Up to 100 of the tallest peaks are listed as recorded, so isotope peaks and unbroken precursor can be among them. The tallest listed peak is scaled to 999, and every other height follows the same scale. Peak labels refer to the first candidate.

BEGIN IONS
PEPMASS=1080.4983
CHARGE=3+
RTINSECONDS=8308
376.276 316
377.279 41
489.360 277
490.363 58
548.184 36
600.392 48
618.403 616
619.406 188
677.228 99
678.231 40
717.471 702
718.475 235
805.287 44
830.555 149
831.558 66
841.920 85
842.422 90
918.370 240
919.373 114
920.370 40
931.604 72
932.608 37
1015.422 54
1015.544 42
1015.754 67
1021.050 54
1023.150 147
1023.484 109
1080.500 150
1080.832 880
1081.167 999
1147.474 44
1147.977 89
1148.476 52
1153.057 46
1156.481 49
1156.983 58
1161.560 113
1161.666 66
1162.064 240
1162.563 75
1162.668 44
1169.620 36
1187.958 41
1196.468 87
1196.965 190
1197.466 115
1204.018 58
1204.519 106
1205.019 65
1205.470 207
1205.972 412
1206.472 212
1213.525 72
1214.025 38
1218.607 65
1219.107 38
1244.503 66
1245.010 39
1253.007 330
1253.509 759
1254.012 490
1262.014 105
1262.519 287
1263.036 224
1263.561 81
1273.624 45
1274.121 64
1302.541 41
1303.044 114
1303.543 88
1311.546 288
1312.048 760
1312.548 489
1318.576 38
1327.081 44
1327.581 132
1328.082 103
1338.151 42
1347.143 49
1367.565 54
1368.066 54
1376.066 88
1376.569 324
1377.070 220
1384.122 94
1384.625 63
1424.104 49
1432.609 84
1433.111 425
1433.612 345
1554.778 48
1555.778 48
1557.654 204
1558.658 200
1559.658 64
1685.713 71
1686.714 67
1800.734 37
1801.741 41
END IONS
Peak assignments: y(1) = 376.276, y(2) = 489.360, y(3) = 618.403, y(4) = 717.471, y(5) = 830.555, y(6) = 931.604, y(8) = 1161.666, y(11) = 1554.778, y(13)++ = 841.920, y(16)++ = 1161.560, b(4) = 548.184, b(5) = 677.228, b(6) = 805.287, b(7) = 918.370, b(10) = 1557.654, b(12) = 1685.713, b(13) = 1800.734, b(18)++ = 1205.470, b(19)++ = 1262.014, b(20)++ = 1311.546, b(21)++ = 1376.066, b(22)++ = 1432.609, y(3)-H2O = 600.392, y(16)-NH3++ = 1153.057, y(18)-NH3++ = 1273.624, y(19)-NH3++ = 1338.151, b(18)-H3PO4++ = 1156.481, b(18)-H2O++ = 1196.468, b(18)-NH3++ = 1196.965, b(19)-H2O++ = 1253.007, b(19)-NH3++ = 1253.509, b(20)-H2O++ = 1302.541, b(20)-NH3++ = 1303.044, b(21)-H3PO4++ = 1327.081, b(21)-NH3++ = 1367.565, b(22)-NH3++ = 1424.104, parent+++ = 1080.500, y(1) 13C = 377.279, y(2) 13C = 490.363, y(3) 13C = 619.406, b(5) 13C = 678.231, y(4) 13C = 718.475, y(5) 13C = 831.558, y(13)++ 13C = 842.422, b(7) 13C = 919.373, b(7) 13C2 = 920.370, y(6) 13C = 932.608, b(18)-H3PO4++ 13C = 1156.983, y(16)++ 13C = 1162.064, y(16)++ 13C2 = 1162.563, y(8) 13C = 1162.668, b(18)-NH3++ 13C = 1197.466, b(18)++ 13C = 1205.972, b(18)++ 13C2 = 1206.472, b(19)-NH3++ 13C = 1254.012, b(19)++ 13C = 1262.519, y(18)-NH3++ 13C = 1274.121, b(20)-NH3++ 13C = 1303.543, b(20)++ 13C = 1312.048, b(20)++ 13C2 = 1312.548, b(21)-H3PO4++ 13C = 1327.581, b(21)-H3PO4++ 13C2 = 1328.082, b(21)-NH3++ 13C = 1368.066, y(11) 13C = 1555.778, b(10) 13C = 1558.658, b(10) 13C2 = 1559.658, b(12) 13C = 1686.714, b(13) 13C = 1801.741
Plausible peptides:
#1 (ac)-MDMQEQIS(ph)DK(tmt)GADDYDDTLVELK(tmt) - firm
Formula: C128[13C]8H218N29[15N]2O53PS2 | Calculated mass: 3238.4704 Da | Error: +0.8 ppm | Backbone bonds with an ion: 14 of 22 | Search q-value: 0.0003 | From protein: Pre-mRNA-splicing factor CWF7, putative (PF3D7_0614400, C6KSY5) | Measured neutral mass: 3238.473 Da

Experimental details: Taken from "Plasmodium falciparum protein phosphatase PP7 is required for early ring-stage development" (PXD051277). Taxon: Plasmodium falciparum 3D7. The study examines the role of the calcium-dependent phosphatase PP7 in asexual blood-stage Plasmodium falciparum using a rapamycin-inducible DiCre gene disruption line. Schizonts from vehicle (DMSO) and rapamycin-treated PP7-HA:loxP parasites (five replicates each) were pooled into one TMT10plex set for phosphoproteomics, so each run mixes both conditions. Experimental condition: strain: 3D7 DiCre PP7-HA:loxP; material: schizonts (saponin-lysed parasite pellet); medium: RPMI 1640 with Albumax II in human erythrocytes; extract: SMOAC phosphopeptide enrichment, basic reversed-phase fractionation; tmt channels: vehicle (DMSO) vs rapamycin-induced PP7 disruption, 5 each; fraction: fraction 4. Peptides were generated by digestion with trypsin. Instrument: Orbitrap Eclipse (fragmentation by CID).